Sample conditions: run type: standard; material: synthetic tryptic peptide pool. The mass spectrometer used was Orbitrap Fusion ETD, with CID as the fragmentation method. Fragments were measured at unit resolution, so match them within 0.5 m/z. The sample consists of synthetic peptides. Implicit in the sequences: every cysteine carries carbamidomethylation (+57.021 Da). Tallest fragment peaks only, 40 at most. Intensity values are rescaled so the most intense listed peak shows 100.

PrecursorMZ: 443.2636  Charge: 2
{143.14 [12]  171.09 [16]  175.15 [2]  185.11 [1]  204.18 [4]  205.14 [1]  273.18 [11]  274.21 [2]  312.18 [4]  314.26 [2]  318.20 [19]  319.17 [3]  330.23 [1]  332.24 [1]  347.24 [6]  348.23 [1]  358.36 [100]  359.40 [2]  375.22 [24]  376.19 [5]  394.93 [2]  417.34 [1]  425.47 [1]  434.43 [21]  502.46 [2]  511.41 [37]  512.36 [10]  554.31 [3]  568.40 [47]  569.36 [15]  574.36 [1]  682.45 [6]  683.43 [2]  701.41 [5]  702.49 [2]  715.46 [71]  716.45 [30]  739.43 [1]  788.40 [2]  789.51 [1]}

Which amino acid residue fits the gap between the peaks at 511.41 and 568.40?
Gap: 56.99 | Match: glycine (G) | Residue mass: 57.02

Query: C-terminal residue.
Lysine, symbol K.

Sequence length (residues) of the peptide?
Residue count: 9.

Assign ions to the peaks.
143.14 a2+
171.09 b2+
204.18 y2+
318.20 b3+
347.24 a4+
358.36 y7++
375.22 b4+
376.19 b4+ 13C
434.43 parent-H2O++
511.41 y5+
512.36 y5+ 13C
568.40 y6+
569.36 b6+
682.45 b7+
683.43 b7+ 13C
715.46 y7+
716.45 y7+ 13C
739.43 b8+

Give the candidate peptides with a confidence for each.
{"GLFGPPIGK": "secure"}